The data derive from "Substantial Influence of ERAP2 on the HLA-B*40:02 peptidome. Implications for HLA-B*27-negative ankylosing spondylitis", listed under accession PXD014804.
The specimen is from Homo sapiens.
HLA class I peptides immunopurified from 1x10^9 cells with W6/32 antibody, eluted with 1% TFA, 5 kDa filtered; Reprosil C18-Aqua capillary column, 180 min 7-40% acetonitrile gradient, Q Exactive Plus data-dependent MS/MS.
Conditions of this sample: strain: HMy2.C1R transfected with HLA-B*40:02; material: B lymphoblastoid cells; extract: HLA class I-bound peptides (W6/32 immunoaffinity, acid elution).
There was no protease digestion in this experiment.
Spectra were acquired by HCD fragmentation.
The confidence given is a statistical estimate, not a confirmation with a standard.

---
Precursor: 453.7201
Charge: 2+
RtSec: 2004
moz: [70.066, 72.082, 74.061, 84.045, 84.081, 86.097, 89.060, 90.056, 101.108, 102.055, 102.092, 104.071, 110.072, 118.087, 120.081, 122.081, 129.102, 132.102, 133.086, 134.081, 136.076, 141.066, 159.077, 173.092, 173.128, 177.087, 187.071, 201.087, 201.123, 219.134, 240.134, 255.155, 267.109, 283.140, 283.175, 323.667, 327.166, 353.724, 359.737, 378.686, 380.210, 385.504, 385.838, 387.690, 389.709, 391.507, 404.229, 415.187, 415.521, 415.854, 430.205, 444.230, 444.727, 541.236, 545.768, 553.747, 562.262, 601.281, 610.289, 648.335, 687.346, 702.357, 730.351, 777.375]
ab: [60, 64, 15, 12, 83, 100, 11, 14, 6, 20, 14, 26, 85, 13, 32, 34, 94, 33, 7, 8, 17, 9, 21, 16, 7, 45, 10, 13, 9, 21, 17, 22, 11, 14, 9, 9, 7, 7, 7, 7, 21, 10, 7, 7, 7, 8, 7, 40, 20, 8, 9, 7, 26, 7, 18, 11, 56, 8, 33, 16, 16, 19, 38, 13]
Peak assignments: 70.066: P immonium, 562.262: b4, 177.087: y2, 730.351: b6, 120.081: F immonium, 159.077: y2-H2O, 102.055: E immonium, 702.357: a6, 90.056: y1, 84.045: E-H2O immonium, 327.166: y4-H2O
Shortlist:
#1 REFEPASA (confidence 0.90)
Modifications: none
Matched intensity: 23%
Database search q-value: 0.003
Neutral mass: 905.426 Da
Order not shown by the fragments: R1-E4, P5-A6